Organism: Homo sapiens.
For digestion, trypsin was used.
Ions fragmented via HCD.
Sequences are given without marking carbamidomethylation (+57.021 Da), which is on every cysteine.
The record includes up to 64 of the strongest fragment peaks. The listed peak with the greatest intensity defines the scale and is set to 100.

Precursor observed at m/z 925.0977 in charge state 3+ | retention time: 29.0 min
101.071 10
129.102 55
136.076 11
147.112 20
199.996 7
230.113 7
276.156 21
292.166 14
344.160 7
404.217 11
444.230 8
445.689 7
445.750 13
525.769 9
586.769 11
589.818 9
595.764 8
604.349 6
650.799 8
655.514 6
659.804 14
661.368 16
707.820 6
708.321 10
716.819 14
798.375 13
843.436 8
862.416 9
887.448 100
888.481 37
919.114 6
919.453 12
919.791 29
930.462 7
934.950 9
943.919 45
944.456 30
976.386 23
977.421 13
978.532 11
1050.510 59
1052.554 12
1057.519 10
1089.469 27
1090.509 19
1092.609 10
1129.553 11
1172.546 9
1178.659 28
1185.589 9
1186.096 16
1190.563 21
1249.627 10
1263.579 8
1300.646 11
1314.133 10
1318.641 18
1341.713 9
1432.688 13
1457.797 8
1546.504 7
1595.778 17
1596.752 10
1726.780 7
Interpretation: GVGSDRCEDITQNYKYPEGSLQEK
Confidence in the match: high
Mods: only the fixed ones | Calculated monoisotopic mass: 2772.2661 Da | Backbone bonds with an ion: 12 of 23 | Organism: Homo sapiens | Measured neutral mass: 2772.271 Da | Order not fixed by the main ion series: G1-D9, P17-E18, G19-L21
Assignments: 101.071 = imm. Q | 129.102 = a2 | 136.076 = imm. Y | 147.112 = y1 | 230.113 = internal TQ | 276.156 = y2 | 292.166 = internal YK | 344.160 = internal TQN | 404.217 = y3 | 444.230 = y8++ | 525.769 = y9++ | 589.818 = y10++ | 595.764 = b11++ | 650.799 = b12-H2O++ | 659.804 = b12++ | 661.368 = y6 | 707.820 = b13-H2O++ | 708.321 = b13-H2O++ 13C | 716.819 = b13++ | 887.448 = y8 | 919.114 = p-H2O+++ | 919.453 = p-H2O+++ 13C | 919.791 = p-H2O+++ 13C2 | 943.919 = b16++ | 976.386 = b9 | 1050.510 = y9 | 1089.469 = b10